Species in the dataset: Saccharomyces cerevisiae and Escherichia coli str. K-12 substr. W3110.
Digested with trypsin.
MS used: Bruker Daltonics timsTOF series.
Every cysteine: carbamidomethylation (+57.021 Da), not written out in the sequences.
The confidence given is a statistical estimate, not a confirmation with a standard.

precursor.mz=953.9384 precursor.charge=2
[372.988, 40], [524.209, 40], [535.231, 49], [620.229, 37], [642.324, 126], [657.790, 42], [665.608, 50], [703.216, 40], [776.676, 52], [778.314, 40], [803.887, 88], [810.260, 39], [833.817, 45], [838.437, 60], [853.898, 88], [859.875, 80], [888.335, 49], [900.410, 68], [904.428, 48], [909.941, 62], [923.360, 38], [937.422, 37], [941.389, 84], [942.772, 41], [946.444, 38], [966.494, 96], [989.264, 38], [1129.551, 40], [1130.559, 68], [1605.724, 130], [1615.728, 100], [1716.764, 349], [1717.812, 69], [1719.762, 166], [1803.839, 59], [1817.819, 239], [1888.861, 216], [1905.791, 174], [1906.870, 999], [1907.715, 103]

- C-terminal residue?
  Alanine, written A.

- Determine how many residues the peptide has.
  19 residues.

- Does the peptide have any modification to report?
  No, none.

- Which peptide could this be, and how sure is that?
  SVDPSRPVQYEGGGADTTA (99%)

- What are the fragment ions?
  1906.870 -> prec, 1716.764 -> b17, 1817.819 -> b18, 1605.724 -> y16, 642.324 -> b6, 1615.728 -> b16, 966.494 -> b9, 941.389 -> y10, 900.410 -> b18-H2O(2+), 838.437 -> b8, 535.231 -> y6, 1129.551 -> b10, 778.314 -> y9, 923.360 -> y10-H2O

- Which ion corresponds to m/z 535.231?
  Identity of m/z 535.231: y6 - the last 6 residues (GADTTA), charge 1+.

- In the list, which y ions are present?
  y6, y9, y10 and y16.

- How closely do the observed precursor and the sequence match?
  The theoretical m/z is 953.9425, which gives an error of -4.3 ppm.

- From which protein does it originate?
  Beta-galactosidase (lacZ, P00722, Escherichia coli), residues 478 to 496.